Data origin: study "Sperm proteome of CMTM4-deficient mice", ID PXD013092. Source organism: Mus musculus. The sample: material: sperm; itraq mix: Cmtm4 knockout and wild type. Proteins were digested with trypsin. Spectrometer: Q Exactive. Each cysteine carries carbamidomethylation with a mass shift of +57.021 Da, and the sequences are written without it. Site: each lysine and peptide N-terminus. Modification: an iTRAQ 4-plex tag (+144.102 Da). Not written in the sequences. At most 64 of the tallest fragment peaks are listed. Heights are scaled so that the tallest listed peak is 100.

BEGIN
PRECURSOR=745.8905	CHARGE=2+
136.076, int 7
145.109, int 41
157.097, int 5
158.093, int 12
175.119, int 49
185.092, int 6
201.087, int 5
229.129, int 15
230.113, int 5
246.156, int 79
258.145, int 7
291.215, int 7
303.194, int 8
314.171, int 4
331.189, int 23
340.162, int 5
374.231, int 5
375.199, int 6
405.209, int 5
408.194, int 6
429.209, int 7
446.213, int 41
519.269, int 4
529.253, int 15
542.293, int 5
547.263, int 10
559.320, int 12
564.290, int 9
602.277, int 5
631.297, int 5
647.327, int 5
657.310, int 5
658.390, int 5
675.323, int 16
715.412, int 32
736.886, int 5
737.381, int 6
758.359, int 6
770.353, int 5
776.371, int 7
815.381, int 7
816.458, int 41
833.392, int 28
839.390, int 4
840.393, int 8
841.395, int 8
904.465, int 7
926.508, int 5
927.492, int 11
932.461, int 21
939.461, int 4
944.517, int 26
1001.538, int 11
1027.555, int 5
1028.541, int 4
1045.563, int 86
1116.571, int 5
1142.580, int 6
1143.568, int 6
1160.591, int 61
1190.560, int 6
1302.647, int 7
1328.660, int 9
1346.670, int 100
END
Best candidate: WDTQTGVIAEAR
Estimated probability: 0.99
Calculated mass: 1489.7647 Da
Error: +1.2 ppm
Source protein: Dynein axonemal heavy chain 17 (Dnah17, Q69Z23)
Species: Mus musculus
Observed mass: 1489.766 Da
Order not fixed by the main ion series: I8-A9
Interpreted peaks: 175.119 -> y1 +R | 246.156 -> y2 +A | 375.199 -> y3 +E | 559.320 -> y5 +IA | 658.390 -> y6 +V | 715.412 -> y7 +G | 816.458 -> y8 +T | 944.517 -> y9 +Q | 1160.591 -> y11 +DT | 331.189 -> b1 +W | 446.213 -> b2 +D | 547.263 -> b3 +T | 675.323 -> b4 +Q | 776.371 -> b5 +T | 833.392 -> b6 +G | 932.461 -> b7 +V | 158.093 -> y1-NH3 | 229.129 -> y2-NH3 | 429.209 -> y4-NH3 | 542.293 -> y5-NH3 | 926.508 -> y9-H2O | 927.492 -> y9-NH3 | 1027.555 -> y10-H2O | 1028.541 -> y10-NH3 | 1142.580 -> y11-H2O | 1143.568 -> y11-NH3 | 529.253 -> b3-H2O | 657.310 -> b4-H2O | 758.359 -> b5-H2O | 815.381 -> b6-H2O | 303.194 -> a1 | 519.269 -> a3 | 647.327 -> a4 | 904.465 -> a7 | 736.886 -> parent-H2O(2+) | 737.381 -> parent-NH3(2+) | 157.097 -> int(GV) | 201.087 -> int(AE) | 230.113 -> int(TQ) | 258.145 -> int(TGV) | 314.171 -> int(IAE) | 145.109 -> whole tag